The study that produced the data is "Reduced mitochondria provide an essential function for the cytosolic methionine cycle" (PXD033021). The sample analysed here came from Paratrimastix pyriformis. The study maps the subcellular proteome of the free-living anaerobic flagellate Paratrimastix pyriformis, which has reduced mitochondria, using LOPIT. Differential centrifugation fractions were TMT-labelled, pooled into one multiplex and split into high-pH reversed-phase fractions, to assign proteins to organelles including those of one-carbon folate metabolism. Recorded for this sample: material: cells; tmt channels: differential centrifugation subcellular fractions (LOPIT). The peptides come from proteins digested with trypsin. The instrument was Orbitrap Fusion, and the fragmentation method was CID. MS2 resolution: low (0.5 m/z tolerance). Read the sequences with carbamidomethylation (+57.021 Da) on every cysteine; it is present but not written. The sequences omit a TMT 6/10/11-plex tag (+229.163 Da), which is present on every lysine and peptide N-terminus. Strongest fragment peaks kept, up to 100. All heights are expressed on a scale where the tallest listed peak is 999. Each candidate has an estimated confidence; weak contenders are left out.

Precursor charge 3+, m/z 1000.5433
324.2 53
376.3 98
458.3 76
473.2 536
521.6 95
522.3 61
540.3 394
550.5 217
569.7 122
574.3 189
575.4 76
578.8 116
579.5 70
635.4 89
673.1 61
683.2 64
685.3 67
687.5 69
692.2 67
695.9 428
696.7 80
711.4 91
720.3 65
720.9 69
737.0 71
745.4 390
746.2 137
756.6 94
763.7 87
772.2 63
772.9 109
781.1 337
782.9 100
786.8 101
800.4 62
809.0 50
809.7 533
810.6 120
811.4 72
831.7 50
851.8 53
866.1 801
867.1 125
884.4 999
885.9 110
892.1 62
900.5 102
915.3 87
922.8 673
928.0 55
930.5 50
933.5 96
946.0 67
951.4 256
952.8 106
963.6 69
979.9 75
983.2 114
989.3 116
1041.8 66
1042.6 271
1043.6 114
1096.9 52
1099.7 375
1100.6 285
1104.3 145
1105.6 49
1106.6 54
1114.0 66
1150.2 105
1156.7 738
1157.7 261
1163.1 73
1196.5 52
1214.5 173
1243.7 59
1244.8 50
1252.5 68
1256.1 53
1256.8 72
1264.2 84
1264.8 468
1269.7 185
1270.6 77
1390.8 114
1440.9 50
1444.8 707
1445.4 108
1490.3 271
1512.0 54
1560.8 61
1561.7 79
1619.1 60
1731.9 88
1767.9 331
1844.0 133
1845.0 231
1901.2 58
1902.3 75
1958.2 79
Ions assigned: 376.3 [y1 +K], 473.2 [y2 +P], 574.3 [y3 +T], 1042.6 [y7], 1099.7 [y8 +G], 550.5 [y8++], 1156.7 [y9 +G], 578.8 [y9++], 1269.7 [y10 +I], 635.4 [y10++], 692.2 [y11++ +I], 720.3 [y12++ +G], 1214.5 [y21++], 458.3 [b2 +LD], 1243.7 [b9], 1390.8 [b10 +F], 695.9 [b10++], 745.4 [b11++ +V], 1560.8 [b12 +A], 781.1 [b12++], 809.7 [b13++ +G], 866.1 [b14++ +I], 1844.0 [b15 +I], 922.8 [b15++], 951.4 [b16++ +G], 1958.2 [b17 +G], 1264.2 [b22++], 711.4 [y12-H2O++], 800.4 [b13-H2O++], 575.4 [y3 M+1], 1043.6 [y7 M+1], 1100.6 [y8 M+1], 1157.7 [y9 M+1], 1244.8 [b9 M+1], 1270.6 [y10 M+1]
Rank 1: LDNLTLDDNFVAGIIGGPDQQTPK
Match probability: 99%
Modified residues: only the fixed ones | Chemical formula: C127[13C]8H217N31[15N]2O43 | Backbone bonds with an ion: 14 of 23 | Protein: F-box domain-containing protein (PAPYR_3798, A0ABQ8ULK2) | Precursor neutral mass: 2998.608 Da | Residues the ladder does not order: L1-D2, L4-N9, P18-Q21